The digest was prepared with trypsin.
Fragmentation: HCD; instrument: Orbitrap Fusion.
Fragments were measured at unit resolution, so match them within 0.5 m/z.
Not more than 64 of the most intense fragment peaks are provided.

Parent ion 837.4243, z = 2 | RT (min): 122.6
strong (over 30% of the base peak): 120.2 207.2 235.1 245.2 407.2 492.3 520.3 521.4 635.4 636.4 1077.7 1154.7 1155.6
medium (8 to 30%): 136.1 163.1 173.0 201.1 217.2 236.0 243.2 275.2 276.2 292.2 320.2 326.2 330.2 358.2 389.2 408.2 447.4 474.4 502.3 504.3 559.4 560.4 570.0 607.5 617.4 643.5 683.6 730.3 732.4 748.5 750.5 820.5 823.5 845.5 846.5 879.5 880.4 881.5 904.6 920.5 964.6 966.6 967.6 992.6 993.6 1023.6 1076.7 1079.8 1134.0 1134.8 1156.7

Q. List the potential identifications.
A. SFGDIPLVHGMPFISG
Estimated confidence: 0.99

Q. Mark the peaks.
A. immonium F = 120.2; y2 = 163.1; a2 = 207.2; b2-H2O = 217.2; b2 = 235.1; y3 = 276.2; b3 = 292.2; b4-H2O = 389.2; b4 = 407.2; b4 iso1 = 408.2; a5 = 492.3; b5-H2O or y5-H2O = 502.3; y5 or b5 = 520.3; b6 = 617.4; b7 = 730.3; y8 = 845.5; b9 = 966.6; b10 = 1023.6; y11 = 1154.7; y11 iso1 = 1155.6

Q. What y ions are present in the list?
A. y2, y3, y8 and y11.

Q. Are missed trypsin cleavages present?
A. None were missed.

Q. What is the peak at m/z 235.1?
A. m/z 235.1 represents b2, namely the first 2 residues (SF), charge 1+.

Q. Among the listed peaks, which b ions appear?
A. b2, b3, b4, b6, b7, b9 and b10.